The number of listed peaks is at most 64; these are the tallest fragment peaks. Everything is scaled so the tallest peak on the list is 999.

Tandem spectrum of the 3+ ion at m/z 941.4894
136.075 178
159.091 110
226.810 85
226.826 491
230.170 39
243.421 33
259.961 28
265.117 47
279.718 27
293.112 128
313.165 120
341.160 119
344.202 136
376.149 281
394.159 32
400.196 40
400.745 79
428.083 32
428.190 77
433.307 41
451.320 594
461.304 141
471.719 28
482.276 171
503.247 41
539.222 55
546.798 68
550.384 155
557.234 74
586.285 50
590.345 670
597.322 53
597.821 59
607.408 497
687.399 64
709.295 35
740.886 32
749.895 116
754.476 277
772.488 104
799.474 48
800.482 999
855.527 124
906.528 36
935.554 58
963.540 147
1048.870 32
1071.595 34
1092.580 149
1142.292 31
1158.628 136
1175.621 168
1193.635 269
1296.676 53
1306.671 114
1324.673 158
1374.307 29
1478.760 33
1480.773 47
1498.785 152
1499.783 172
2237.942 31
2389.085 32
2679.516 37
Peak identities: 451.320 is y1 +K(tmtpro); 550.384 is y2 +V; 607.408 is y3 +G; 754.476 is y4 +F; 855.527 is y5 +T; 1071.595 is y7 +ES; 1158.628 is y8 +S; 1498.785 is y11 +PGW; 749.895 is y11(2+); 461.304 is b2 +(tmtpro)-GV; 590.345 is b3 +E; 687.399 is b4 +P; 800.482 is b5 +I; 963.540 is b6 +Y; 1092.580 is b7 +E; 1193.635 is b8 +T; 1324.673 is b9 +M; 1478.760 is b11 +PG; 1480.773 is y11-18; 740.886 is y11-18(2+); 1175.621 is b8-18; 1306.671 is b9-18; 433.307 is a2; 772.488 is a5; 935.554 is a6; 1296.676 is a9; 265.117 is int(YE-28); 293.112 is int(YE); 341.160 is int(PGW); 376.149 is int(YET-18); 394.159 is int(YET); 428.190 is int(PGWS); 503.247 is int(EPIY); 557.234 is int(PGWSE); 136.075 is Imm-Y; 159.091 is Imm-W; 1499.783 is y11+i
Leading candidate: (tmtpro)-GVEPIYETMPGWSESTFGVK(tmtpro)
P(correct): 99%
Formula: C117[13C]14H198N24[15N]4O38S
Monoisotopic mass: 2821.4494 Da
Error: -1.1 ppm
Explained intensity: 78%
Backbone bonds with an ion: 16 of 19
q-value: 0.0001
Neutral mass: 2821.446 Da
Order not fixed by the main ion series: G1-V2, P10-G11, E14-S15

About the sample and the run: Proteolysis was carried out with trypsin. Instrument used: Orbitrap Fusion Lumos.